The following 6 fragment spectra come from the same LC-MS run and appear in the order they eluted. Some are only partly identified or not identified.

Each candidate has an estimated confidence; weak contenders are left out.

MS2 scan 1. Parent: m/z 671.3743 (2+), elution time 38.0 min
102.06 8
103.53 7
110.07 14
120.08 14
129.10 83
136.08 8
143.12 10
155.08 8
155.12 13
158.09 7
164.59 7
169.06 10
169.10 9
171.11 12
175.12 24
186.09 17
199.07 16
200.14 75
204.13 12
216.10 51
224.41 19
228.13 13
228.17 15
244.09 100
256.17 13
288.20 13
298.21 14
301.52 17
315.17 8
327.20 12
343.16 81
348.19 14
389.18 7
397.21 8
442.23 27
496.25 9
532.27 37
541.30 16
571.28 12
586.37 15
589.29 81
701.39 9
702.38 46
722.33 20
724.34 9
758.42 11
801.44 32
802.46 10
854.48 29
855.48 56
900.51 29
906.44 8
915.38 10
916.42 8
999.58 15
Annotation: y2 204.13, y4 348.19, y6 532.27, y7 589.29, y8 702.38, y9 801.44, y10 900.51, y11 999.58, b2 244.09, b3 343.16, b4 442.23, b5 541.30, y1-H2O 129.10, y7-H2O 571.28, a2 216.10, a3 315.17, IG-CO internal 143.12, GP internal 155.08, IG internal 171.11, VVV internal 298.21, immonium E 102.06
Candidates, best first:
- (+57.02)-GEVVVVIGPSGSGK - fair
- GE(+57.02)VVVVIGPSGSGK - speculative
These differ only in where the modification sits.

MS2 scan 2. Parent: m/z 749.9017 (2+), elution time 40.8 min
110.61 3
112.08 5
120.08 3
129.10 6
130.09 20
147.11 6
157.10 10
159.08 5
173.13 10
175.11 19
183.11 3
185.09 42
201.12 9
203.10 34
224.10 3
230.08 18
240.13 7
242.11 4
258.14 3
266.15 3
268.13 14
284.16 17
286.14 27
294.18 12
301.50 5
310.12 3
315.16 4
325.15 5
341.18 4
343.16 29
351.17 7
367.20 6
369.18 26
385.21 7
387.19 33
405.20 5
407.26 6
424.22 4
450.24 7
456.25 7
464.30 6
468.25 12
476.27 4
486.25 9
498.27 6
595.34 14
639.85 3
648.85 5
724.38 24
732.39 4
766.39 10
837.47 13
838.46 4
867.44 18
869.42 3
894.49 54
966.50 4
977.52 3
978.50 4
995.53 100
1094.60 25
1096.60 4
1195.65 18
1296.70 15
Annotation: y1 147.11, y3 464.30, y4 595.34, y5 724.38, y6 837.47, y7 894.49, y8 995.53, y8++ 498.27, y9 1094.60, y10 1195.65, y11 1296.70, y11++ 648.85, b2 203.10, b4 405.20, y1-H2O 129.10, y1-NH3 130.09, y8-H2O 977.52, y8-NH3 978.50, y11-H2O++ 639.85, b2-H2O 185.09, b3-H2O 286.14, b4-H2O 387.19, b5-H2O 486.25, a2 175.11, TG internal 159.08, TV-CO internal 173.13, TV-H2O internal 183.11, TV internal 201.12, VTG-H2O internal 240.13, VTG internal 258.14, immonium F 120.08
Candidates, best first:
- TTTTVTGIEMFR(+14.02)K - good
Precursor error: +1.8 ppm; Protein's organism: Streptomyces peucetius; Residues whose order the peaks leave open: F11-R12

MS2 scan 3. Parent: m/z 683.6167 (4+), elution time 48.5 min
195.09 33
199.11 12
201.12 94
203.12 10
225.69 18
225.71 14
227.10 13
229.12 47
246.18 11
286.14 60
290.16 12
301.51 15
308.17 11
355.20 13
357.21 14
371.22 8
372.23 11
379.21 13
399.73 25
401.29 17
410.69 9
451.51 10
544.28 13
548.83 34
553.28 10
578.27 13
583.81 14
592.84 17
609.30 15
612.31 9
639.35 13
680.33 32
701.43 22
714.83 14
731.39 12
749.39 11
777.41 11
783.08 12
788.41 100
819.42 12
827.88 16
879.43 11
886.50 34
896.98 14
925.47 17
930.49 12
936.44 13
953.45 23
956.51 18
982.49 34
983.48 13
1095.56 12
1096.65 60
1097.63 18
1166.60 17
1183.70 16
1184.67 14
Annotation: y6 578.27, y8 788.41, y9 925.47, y10 982.49, y11 1095.56, y12 1166.60, y12++ 583.81, b2 229.12, b3 286.14, a2 201.12, LGH internal 308.17, PEK internal 355.20, EKV internal 357.21, ALGH internal 379.21
Candidates, best first:
- DLGVTPEKVNVNGGAIALGHPIGMSGAR selected as M+1 - good
Protein's organism: Streptomyces peucetius; Residues whose order the peaks leave open: D1-L2, V4-I16, P21-I22, G23-R28

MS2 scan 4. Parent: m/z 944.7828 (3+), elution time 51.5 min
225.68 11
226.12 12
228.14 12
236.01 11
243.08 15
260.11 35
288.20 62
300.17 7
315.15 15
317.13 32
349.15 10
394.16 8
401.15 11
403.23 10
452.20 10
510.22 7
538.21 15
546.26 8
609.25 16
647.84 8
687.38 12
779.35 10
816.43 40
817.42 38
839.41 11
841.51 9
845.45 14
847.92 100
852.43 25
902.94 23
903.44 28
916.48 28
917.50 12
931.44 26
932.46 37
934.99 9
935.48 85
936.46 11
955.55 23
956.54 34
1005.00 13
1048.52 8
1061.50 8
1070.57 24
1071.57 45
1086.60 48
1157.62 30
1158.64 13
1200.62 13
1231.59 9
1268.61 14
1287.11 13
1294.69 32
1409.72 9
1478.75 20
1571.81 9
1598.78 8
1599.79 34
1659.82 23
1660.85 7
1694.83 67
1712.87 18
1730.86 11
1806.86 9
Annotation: y3 403.23, y7 845.45, y8 916.48, y10 1086.60, y11 1157.62, y12 1294.69, y12++ 647.84, y13 1409.72, y16 1694.83, y16++ 847.92, y18++ 1005.00, b2 260.11, b3 317.13, b5 609.25, y16-NH3++ 839.41, y17-H2O++ 902.94, y17-NH3++ 903.44, b2-NH3 243.08, QGY internal 349.15, YET internal 394.16, PGMD internal 401.15, PGMDH internal 538.21
Candidates, best first:
- MQGYETLWQPGMDHAGIATQNVVER selected as M+1 - firm
Residues whose order the peaks leave open: M1-Q2, Y4-E5, T6-L7, W8-Q9, P10-M12, G16-I17, T19-V22, V23-R25

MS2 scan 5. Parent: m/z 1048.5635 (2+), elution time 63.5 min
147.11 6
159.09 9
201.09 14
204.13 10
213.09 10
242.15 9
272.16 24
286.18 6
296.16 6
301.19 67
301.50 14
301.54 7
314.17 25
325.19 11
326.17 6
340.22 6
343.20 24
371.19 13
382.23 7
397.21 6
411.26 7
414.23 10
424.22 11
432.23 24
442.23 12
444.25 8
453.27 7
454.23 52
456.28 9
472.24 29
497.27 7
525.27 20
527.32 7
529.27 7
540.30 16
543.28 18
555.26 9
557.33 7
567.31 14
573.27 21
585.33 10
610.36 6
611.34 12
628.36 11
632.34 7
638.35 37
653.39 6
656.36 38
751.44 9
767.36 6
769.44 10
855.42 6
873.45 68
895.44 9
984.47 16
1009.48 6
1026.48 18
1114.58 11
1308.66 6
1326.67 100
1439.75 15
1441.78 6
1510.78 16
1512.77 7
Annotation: y1 147.11, y2 204.13, y3 301.19, y4 432.23, y6 632.34, y9 873.45, y11 1114.58, y13 1326.67, y14 1439.75, y15 1510.78, b3 272.16, b4 343.20, b5 472.24, b6 585.33, b7 656.36, b8 769.44, y10-NH3 984.47, y13-H2O 1308.66, b4-H2O 325.19, b5-H2O 454.23, b6-H2O 567.31, b7-H2O 638.35, b8-H2O 751.44, a5 444.25, a6 557.33, a7 628.36, AE internal 201.09, PD internal 213.09, LQ internal 242.15, LAE-H2O internal 296.16, LAE internal 314.17, LPD internal 326.17, GLAE internal 371.19, ALPD internal 397.21, PGSSI internal 442.23, PGSSIM internal 573.27
Candidates, best first:
- TGLAEIALPDLQPGSSIMPGK selected as M+1 - firm
Protein's organism: Streptomyces peucetius; Residues whose order the peaks leave open: T1-L3, P9-D10, L11-Q12, P13-S15, S16-I17

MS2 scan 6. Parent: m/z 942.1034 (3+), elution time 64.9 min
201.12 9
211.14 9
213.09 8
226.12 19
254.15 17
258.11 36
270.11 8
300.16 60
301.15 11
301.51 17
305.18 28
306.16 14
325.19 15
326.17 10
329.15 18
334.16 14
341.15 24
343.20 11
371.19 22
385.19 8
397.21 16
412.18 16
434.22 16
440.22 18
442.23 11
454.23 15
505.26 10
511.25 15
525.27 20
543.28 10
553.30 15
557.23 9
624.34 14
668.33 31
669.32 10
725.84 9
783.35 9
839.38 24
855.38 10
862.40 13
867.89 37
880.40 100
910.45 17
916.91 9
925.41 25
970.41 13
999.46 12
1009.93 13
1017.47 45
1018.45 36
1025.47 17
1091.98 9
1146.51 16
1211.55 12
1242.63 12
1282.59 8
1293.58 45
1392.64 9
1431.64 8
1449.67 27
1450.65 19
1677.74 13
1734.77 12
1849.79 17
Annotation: y3 305.18, y4 434.22, y5 505.26, y6 668.33, y7 783.35, y8 880.40, y9 1017.47, y10 1146.51, y11 1293.58, y12 1392.64, y13 1449.67, y15 1677.74, y15++ 839.38, y16 1734.77, y16++ 867.89, y17 1849.79, y17++ 925.41, y18++ 1018.45, y19++ 1091.98, b3 300.16, b4 371.19, b5 442.23, b6 543.28, y8-H2O 862.40, y9-H2O 999.46, y13-H2O 1431.64, y18-NH3++ 1009.93, b6-H2O 525.27, b7-H2O 624.34, a4 343.20, TV internal 201.12, PD internal 213.09, ADA internal 258.11, N(+0.98)GP internal 270.11, FW-CO internal 306.16, ADAA internal 329.15, FW internal 334.16, PMGV internal 385.19
Candidates, best first:
- LADAATVFWN(+0.98)GPMGVFEHPDYAEGTK - good
Precursor error: +1.2 ppm; Protein's organism: Streptomyces peucetius; Residues whose order the peaks leave open: L1-D3, P12-M13, G24-K26

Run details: Organism(s): Streptomyces peucetius subsp. caesius. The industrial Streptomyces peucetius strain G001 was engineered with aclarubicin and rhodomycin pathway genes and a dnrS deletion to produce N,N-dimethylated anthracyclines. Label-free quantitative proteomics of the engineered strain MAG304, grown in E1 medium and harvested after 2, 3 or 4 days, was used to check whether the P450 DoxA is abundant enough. The protein sample was treated with trypsin for digestion. The peptide ions were fragmented by HCD; the mass spectrometer was Q Exactive HF.